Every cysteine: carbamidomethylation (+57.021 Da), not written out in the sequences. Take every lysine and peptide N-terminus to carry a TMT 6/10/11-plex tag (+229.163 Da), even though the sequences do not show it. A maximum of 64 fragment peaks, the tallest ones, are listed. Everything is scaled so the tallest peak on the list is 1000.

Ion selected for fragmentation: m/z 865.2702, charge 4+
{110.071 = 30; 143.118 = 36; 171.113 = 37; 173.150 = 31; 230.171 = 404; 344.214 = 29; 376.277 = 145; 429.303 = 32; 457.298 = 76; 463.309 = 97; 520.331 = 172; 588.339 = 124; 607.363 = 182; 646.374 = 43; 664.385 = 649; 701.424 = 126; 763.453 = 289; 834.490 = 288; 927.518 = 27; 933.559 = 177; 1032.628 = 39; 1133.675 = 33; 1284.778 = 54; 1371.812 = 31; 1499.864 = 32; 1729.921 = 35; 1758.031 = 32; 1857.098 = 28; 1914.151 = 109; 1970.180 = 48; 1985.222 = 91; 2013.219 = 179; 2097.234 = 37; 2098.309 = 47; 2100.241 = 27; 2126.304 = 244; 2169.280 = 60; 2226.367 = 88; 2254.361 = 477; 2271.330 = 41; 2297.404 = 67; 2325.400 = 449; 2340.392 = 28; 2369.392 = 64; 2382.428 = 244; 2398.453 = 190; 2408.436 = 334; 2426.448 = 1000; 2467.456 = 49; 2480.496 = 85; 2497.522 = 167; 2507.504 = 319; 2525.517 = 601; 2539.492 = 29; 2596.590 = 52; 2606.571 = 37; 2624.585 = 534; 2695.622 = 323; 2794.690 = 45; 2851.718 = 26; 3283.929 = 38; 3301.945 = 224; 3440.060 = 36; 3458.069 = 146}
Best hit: GGIMLPEKSQGKVLQATVVAVGSGSK, 0.99
PTMs: only the fixed ones | Error: +0.1 ppm | Intensity explained: 88% | Backbone bonds with an ion: 22 of 25 | Protein match: 10 kDa heat shock protein, mitochondrial (HSPE1, P61604) | Location: 29-54
Matched peaks:
ion	m/z
int GI-CO	143.118
int GI	171.113
tag ion	230.171
b2	344.214
y1	376.277
a3	429.303
b3	457.298
y2	463.309
y3	520.331
b4	588.339
y4	607.363
y5-H2O	646.374
y5	664.385
b5	701.424
y6	763.453
y7	834.490
b7	927.518
y8	933.559
y9	1032.628
y10	1133.675
b8	1284.778
b9	1371.812
b10	1499.864
b12	1914.151
a13	1985.222
b13	2013.219
a14	2098.309
b14	2126.304
a15	2226.367
b15	2254.361
a16	2297.404
b16	2325.400
a17	2398.453
b17-H2O	2408.436
b17	2426.448
a18	2497.522
b18-H2O	2507.504
b18	2525.517
a19	2596.590
b19-H2O	2606.571
b19	2624.585
b20	2695.622
b21	2794.690
b22	2851.718
parent	3458.069

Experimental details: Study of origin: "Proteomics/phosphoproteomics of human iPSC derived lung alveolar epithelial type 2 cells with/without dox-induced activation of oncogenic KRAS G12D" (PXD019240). Sample organism: Homo sapiens. enzyme=trypsin. Mass spectrometer used: Q Exactive HF-X. The peak lists were processed by MaxQuant, which moves fragments of known charge to their 1+ m/z.